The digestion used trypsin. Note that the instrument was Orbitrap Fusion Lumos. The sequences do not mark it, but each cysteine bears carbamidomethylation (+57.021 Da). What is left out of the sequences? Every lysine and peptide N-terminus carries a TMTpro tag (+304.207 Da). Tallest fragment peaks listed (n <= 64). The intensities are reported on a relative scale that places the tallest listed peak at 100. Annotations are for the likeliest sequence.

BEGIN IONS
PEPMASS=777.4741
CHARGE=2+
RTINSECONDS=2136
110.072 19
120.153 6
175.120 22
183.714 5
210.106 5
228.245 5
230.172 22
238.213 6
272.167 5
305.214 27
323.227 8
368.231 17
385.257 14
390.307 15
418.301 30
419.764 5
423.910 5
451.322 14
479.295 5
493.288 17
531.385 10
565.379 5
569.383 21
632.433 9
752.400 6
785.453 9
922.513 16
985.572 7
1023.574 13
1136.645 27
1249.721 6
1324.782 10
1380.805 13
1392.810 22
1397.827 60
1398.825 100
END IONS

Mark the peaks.
y1 (175.120) | y3 (385.257) | y5 (569.383) | y7 (785.453) | y8 (922.513) | y9 (1023.574) | y10 (1136.645) | b1 (418.301) | b2 (531.385) | b3 (632.433) | b6 (985.572) | b6 2+ (493.288) | y3-NH3 (368.231) | b5-H2O 2+ (419.764) | a1 (390.307) | Imm-H (110.072) | tag ion (305.214)

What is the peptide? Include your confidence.
ILTHSELAPLR (confidence 0.99)

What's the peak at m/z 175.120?
For m/z 175.120, the assignment is y1: the last residue (R), charge 1+.

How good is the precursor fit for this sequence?
From the calculated m/z, 777.4704, an error of +4.8 ppm follows.

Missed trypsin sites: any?
None present.